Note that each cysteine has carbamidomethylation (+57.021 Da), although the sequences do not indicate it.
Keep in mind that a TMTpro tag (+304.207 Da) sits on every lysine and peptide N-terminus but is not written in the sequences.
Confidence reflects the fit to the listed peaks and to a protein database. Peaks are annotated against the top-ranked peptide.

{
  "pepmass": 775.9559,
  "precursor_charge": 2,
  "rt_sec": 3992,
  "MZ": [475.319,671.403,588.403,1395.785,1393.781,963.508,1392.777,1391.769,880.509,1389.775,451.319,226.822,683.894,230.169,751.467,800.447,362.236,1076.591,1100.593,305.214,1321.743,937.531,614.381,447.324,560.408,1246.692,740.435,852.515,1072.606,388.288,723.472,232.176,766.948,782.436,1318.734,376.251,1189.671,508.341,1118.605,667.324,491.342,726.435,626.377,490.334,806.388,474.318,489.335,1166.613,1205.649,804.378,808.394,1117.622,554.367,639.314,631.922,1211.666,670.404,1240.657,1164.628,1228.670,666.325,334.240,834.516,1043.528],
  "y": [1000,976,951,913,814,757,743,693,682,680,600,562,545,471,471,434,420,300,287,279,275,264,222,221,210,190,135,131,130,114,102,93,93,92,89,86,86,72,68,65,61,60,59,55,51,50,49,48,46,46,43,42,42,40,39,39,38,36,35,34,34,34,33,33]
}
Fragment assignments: 451.319 = y1 | 614.381 = y2 | 671.403 = y3 | 800.447 = y4 | 963.508 = y5 | 1076.591 = y6 | 1189.671 = y7 | 362.236 = b1 | 475.319 = b2 | 588.403 = b3 | 751.467 = b4 | 880.509 = b5 | 937.531 = b6 | 1100.593 = b7 | 782.436 = y4-H2O | 334.240 = a1 | 447.324 = a2 | 560.408 = a3 | 723.472 = a4 | 852.515 = a5 | 766.948 = prec-H2O 2+ | 305.214 = cleaved tag
Assignment: GLIYEGYK
Chance of being right: 0.99
Precursor error: -1.9 ppm
Matched intensity: 53%
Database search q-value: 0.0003
Protein: Isoleucine--tRNA ligase (ileS, Q6MKX0)
Residues: 178-185
Taxon: Bdellovibrio bacteriovorus
Residues whose order the peaks leave open: none

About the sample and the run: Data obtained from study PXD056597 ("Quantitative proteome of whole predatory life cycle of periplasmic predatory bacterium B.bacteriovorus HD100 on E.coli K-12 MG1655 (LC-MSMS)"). Organism(s): Bdellovibrio bacteriovorus HD100. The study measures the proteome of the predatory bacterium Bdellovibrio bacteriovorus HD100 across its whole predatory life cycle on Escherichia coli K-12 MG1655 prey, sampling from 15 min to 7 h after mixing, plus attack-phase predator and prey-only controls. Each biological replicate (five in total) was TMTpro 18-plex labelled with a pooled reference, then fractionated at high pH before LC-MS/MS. Peptides were generated by digestion with trypsin. MS instrument: Orbitrap Fusion Lumos.